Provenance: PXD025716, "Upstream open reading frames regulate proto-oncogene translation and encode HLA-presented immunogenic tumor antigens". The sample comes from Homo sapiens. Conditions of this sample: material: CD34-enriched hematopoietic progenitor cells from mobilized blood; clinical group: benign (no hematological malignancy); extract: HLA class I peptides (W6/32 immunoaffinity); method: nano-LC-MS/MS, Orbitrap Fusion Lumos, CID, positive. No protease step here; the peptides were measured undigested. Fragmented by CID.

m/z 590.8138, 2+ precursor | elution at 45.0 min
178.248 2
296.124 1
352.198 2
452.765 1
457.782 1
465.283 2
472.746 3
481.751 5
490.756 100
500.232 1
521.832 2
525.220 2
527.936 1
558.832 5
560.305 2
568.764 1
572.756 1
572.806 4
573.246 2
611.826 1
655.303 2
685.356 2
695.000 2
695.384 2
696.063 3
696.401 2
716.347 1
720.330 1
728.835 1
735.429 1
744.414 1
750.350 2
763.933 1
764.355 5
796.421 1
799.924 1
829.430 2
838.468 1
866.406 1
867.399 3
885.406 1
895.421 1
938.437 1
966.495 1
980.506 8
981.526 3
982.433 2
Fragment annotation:
m/z 352.20: y3
m/z 465.28: y4
m/z 481.75: y9-H2O++
m/z 490.76: y9++
m/z 716.35: b7
m/z 796.42: y7
m/z 829.43: b8
m/z 966.50: b9
m/z 980.51: y9
Assignment: SLPSTTEIHPV
Estimated confidence: high
Explained intensity: 64%; Bonds covered: 5 of 10; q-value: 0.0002; Precursor neutral mass: 1179.613 Da; Order not fixed by the main ion series: S1-L2, P3-S4, T5-E7, P10-V11